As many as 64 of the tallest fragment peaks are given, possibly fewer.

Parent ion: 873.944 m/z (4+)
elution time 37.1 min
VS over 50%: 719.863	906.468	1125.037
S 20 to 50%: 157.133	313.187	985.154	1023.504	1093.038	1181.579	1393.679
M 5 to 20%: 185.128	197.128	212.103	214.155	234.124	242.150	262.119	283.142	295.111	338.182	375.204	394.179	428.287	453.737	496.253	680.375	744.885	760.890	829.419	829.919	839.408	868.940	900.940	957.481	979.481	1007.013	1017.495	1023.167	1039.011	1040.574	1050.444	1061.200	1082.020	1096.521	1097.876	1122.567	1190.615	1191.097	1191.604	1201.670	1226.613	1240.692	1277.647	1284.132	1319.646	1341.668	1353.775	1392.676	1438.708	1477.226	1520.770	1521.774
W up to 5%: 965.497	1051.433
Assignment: AIQINPAFADAHSN[Deamidated]LASIHKDSGNIPEAIASYR
Estimated confidence: likely, 75%
Measured neutral mass: 3491.747 Da
Marked peaks:
157.133: a2
185.128: b2
283.142: internal NPA
313.187: b3
338.182: y2
453.737: y8^2
496.253: y4
680.375: y6
760.890: y14^2
829.419: y15^2
829.919: y15^2 iso1
906.468: y8
985.154: y28^3
1023.167: y29^3
1122.567: y21^2
1190.615: y11
1191.097: y22^2
1191.604: y22^2 iso1
1226.613: y23^2
1277.647: y12
1284.132: y24^2
1319.646: y25^2
1392.676: y13
1393.679: y13 iso1
1477.226: y28^2
1520.770: y14
1521.774: y14 iso1

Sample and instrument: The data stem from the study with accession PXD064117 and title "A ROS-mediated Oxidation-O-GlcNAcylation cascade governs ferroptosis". Origin (species): Homo sapiens. Sample details: material: gel band of OGT protein; extract: SDS-PAGE in-gel trypsin digest. Digestion of the proteins employed trypsin. Instrument and fragmentation method: Orbitrap Fusion Lumos, HCD.